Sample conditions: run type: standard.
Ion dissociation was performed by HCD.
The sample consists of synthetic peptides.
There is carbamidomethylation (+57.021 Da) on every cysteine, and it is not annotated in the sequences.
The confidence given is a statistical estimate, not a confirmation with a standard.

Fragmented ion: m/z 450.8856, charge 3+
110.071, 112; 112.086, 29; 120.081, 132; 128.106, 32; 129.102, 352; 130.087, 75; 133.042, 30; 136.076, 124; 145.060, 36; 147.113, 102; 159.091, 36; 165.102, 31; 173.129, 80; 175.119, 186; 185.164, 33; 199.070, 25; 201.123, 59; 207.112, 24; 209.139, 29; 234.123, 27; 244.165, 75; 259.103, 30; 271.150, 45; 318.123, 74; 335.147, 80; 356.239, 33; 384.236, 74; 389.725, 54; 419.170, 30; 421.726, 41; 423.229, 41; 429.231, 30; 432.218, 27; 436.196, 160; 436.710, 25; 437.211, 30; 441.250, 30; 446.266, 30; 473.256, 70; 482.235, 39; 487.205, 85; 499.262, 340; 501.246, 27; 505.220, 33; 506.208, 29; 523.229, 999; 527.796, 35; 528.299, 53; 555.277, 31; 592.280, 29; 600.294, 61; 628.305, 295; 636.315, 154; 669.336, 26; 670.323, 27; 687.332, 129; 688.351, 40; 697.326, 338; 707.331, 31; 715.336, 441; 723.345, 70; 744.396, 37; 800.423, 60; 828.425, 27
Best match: RNLDESISTCR
Match probability: 0.99
Modified residues: only the fixed ones; Formula: C52H91N19O21S; Calculated monoisotopic mass: 1349.6358 Da; Precursor error: -0.6 ppm; Bonds covered: 9 of 10; Order not shown by the fragments: R1-N2
Explained peaks: y4 = 523.229, b6 = 715.336, b4 = 499.262, b6-H2O = 697.326, b5 = 628.305, y1 = 175.119, y3 = 436.196, y5 = 636.315, y2 = 335.147, int(SI-CO) = 173.129, b3 = 384.236, y2-NH3 = 318.123, y6 = 723.345, a7 = 800.423, int(SI) = 201.123, b2 = 271.150, b4-NH3 = 482.235, y4-H2O = 505.220, a3 = 356.239, y3-NH3 = 419.170, imm(C(cam)) = 133.042, imm(R-NH3) = 112.086, y4-NH3 = 506.208, b7 = 828.425